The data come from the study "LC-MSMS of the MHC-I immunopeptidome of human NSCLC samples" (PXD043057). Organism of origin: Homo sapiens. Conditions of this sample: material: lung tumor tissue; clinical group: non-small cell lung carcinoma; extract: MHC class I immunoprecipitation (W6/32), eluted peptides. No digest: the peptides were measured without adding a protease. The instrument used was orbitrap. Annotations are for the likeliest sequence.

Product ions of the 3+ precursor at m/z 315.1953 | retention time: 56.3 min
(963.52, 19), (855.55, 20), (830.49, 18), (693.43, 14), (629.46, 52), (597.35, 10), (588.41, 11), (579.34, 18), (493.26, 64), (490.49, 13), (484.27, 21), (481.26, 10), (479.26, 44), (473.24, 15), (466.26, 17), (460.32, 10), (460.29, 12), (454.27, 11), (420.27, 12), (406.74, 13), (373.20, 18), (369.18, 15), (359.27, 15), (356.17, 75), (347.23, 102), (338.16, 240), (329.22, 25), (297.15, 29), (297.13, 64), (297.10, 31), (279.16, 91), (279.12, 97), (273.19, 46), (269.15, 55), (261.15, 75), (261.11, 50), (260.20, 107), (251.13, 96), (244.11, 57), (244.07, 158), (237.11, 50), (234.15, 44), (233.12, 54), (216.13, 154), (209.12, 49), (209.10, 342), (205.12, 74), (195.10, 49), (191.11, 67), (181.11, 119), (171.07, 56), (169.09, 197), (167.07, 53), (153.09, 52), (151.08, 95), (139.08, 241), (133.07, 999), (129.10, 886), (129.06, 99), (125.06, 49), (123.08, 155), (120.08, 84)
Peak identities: b2 209.10, b3-H2O 338.16, a2 181.11, y2 260.20, y3 347.23, immonium F 120.08, b3 356.17, y3-H2O 329.22, b4 484.27, b5-H2O 579.34, b4-H2O 466.26, b7 2+ 406.74, y5 588.41, b5 597.35
Peptide matches:
  HAFKISKI, 99%
Chemical formula: C45H74N12O10
Precursor mass error: -1.1 ppm
Bonds covered: 6 of 7
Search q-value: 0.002
From protein: U3 small nucleolar RNA-associated protein 4 homolog (UTP4, Q969X6)
Residues: 639-646
Stretches of unproven order: H1-A2